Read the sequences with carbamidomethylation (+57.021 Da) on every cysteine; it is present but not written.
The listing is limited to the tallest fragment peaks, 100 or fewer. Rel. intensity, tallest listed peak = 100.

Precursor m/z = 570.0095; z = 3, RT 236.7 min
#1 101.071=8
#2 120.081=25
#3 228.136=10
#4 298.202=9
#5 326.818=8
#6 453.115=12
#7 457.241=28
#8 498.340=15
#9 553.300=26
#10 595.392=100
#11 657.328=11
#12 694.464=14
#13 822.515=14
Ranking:
1) ENILGFIVQVPPLLR (confidence 0.90)
Chemical formula: C81H134N20O20
Theoretical neutral mass: 1707.0083 Da
Precursor error: -1.0 ppm
Intensity explained: 74%
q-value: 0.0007
Observed mass: 1707.007 Da
Residues the ladder does not order: E1-V8, P12-R15
Interpreted peaks:
y4	498.340
y5	595.392
y5 2+	298.202
y6	694.464
y7	822.515
b6-NH3	657.328
int. NI	228.136
imm Q	101.071
imm F	120.081

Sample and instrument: The protease here was trypsin. These spectra were measured on Q Exactive.